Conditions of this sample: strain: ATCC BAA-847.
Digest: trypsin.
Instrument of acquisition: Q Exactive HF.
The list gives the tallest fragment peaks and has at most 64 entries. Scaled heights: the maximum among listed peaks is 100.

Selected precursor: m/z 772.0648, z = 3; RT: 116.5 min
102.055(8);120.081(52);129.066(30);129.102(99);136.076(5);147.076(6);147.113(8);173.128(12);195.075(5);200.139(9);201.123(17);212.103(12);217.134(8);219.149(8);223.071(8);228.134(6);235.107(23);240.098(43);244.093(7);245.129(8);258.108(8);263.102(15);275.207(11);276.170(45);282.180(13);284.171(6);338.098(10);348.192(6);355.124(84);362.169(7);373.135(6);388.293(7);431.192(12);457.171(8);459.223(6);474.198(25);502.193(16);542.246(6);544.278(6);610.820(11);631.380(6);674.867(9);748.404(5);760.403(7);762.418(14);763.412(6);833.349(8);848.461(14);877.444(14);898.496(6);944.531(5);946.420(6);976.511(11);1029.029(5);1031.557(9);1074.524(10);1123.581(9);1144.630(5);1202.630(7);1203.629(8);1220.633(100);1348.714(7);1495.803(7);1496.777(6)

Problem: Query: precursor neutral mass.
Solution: That works out to 2313.173 Da: (m/z − 1.00728) × 3.

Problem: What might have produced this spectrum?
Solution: EQDFVSIFKPFVDMNELKK - 99%

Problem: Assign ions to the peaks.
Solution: 147.113: y1 +K; 275.207: y2 +K; 388.293: y3 +L; 631.380: y5 +NE; 762.418: y6 +M; 877.444: y7 +D; 976.511: y8 +V; 1123.581: y9 +F; 1220.633: y10 +P; 610.820: y10++; 674.867: y11++ +K; 1495.803: y12 +F; 748.404: y12++; 848.461: y14++ +SI; 258.108: b2 +EQ; 373.135: b3 +D; 129.102: y1-H2O; 1202.630: y10-H2O; 240.098: b2-H2O; 355.124: b3-H2O; 502.193: b4-H2O; 102.055: a1; 173.128: int. SI-CO; 201.123: int. SI; 217.134: int. PF-CO; 235.107: int. DF-CO; 244.093: int. QD; 245.129: int. PF; 263.102: int. DF; 276.170: int. FK; 348.192: int. SIF; 362.169: int. DFV; 459.223: int. PFVD; 120.081: Imm-F; 1203.629: y10-H2O isotope